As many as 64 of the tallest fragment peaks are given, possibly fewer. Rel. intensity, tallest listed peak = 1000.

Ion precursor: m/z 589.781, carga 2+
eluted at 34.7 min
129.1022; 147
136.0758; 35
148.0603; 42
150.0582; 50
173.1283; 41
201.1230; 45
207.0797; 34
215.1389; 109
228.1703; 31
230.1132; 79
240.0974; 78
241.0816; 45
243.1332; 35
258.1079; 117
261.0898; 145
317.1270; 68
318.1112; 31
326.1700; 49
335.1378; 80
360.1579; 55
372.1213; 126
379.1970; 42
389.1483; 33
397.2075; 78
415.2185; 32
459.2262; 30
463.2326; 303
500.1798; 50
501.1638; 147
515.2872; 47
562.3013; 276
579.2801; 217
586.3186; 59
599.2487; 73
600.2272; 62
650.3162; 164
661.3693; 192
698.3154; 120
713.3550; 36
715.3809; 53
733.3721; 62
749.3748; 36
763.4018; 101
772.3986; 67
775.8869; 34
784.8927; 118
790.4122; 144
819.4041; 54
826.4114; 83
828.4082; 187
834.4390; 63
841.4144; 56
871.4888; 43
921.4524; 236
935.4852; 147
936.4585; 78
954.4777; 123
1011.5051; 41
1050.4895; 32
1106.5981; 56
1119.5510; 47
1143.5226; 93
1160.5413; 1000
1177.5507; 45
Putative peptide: QEMEVVKQGM
Chance of being right: 99%
PTMs: none; Calculated mass: 1177.5471 Da; Bond coverage: 9 of 9; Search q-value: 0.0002; Protein's organism: Homo sapiens; Neutral mass: 1177.547 Da; Residues the ladder does not order: none
What each peak is: 150.0582 = y1, 207.0797 = y2, 335.1378 = y3, 463.2326 = y4, 562.3013 = y5, 661.3693 = y6, 790.4122 = y7, 921.4524 = y8, 1050.4895 = y9, 258.1079 = b2, 389.1483 = b3, 317.1270 = y3-H2O, 318.1112 = y3-NH3, 772.3986 = y7-H2O, 240.0974 = b2-H2O, 241.0816 = b2-NH3, 372.1213 = b3-NH3, 500.1798 = b4-H2O, 501.1638 = b4-NH3, 599.2487 = b5-H2O, 600.2272 = b5-NH3, 698.3154 = b6-H2O, 826.4114 = b7-H2O, 954.4777 = b8-H2O, 230.1132 = a2, 228.1703 = int(VK), 261.0898 = int(EM), 360.1579 = int(MEV), 459.2262 = int(MEVV)

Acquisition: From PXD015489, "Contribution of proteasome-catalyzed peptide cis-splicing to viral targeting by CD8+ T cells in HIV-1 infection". This one is from Homo sapiens. Sample details: strain: C8166; material: T cell line cells; treatment: uninfected; extract: HLA class I-bound peptides (W6/32 immunoprecipitation). Protease digestion: not performed. Source instrument: Orbitrap Fusion Lumos.